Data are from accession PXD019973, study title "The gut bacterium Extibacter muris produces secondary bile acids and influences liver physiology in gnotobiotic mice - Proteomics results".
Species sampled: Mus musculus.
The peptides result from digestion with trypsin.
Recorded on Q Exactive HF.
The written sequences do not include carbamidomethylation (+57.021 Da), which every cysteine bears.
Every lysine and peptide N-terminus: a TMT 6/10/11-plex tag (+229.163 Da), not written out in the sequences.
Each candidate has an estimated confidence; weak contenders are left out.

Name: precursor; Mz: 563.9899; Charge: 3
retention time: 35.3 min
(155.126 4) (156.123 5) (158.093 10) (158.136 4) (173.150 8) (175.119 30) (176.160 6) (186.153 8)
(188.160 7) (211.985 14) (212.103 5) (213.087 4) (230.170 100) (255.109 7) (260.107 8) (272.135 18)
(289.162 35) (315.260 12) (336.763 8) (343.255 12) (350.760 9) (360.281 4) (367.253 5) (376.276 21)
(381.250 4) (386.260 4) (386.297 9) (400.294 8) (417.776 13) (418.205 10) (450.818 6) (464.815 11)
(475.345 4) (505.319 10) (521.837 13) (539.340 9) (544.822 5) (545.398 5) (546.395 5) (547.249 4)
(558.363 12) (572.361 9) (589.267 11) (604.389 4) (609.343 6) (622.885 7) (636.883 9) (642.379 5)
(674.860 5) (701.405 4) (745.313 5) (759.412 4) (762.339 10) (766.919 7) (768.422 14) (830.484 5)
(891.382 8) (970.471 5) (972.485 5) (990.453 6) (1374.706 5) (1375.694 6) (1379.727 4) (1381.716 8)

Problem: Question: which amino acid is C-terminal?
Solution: Arginine, i.e. R.

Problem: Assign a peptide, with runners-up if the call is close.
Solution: IKVENTEENR (0.99)

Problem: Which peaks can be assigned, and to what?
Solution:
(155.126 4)[unknown] (156.123 5)[unknown] (158.093 10)[y(1)-NH3] (158.136 4)[unknown] (173.150 8)[unknown] (175.119 30)[y(1)] (176.160 6)[unknown] (186.153 8)[unknown]
(188.160 7)[unknown] (211.985 14)[unknown] (212.103 5)[unknown] (213.087 4)[unknown] (230.170 100)[cleaved tag] (255.109 7)[unknown] (260.107 8)[unknown] (272.135 18)[y(2)-NH3]
(289.162 35)[y(2)] (315.260 12)[a(1)] (336.763 8)[unknown] (343.255 12)[b(1)] (350.760 9)[b(2) 2+] (360.281 4)[unknown] (367.253 5)[unknown] (376.276 21)[unknown]
(381.250 4)[unknown] (386.260 4)[unknown] (386.297 9)[unknown] (400.294 8)[b(3) 2+] (417.776 13)[unknown] (418.205 10)[y(3)] (450.818 6)[unknown] (464.815 11)[b(4) 2+]
(475.345 4)[unknown] (505.319 10)[unknown] (521.837 13)[b(5) 2+] (539.340 9)[unknown] (544.822 5)[unknown] (545.398 5)[unknown] (546.395 5)[unknown] (547.249 4)[y(4)]
(558.363 12)[unknown] (572.361 9)[b(6) 2+] (589.267 11)[unknown] (604.389 4)[unknown] (609.343 6)[unknown] (622.885 7)[unknown] (636.883 9)[b(7) 2+] (642.379 5)[unknown]
(674.860 5)[unknown] (701.405 4)[b(8) 2+] (745.313 5)[y(6)-NH3] (759.412 4)[unknown] (762.339 10)[y(6)] (766.919 7)[unknown] (768.422 14)[unknown] (830.484 5)[unknown]
(891.382 8)[y(7)] (970.471 5)[unknown] (972.485 5)[unknown] (990.453 6)[y(8)] (1374.706 5)[unknown] (1375.694 6)[unknown] (1379.727 4)[unknown] (1381.716 8)[unknown]

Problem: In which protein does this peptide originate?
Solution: Fructose-bisphosphate aldolase B (Aldob, Q91Y97), residues 47 to 56.

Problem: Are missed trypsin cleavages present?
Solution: After K2; 1 in total.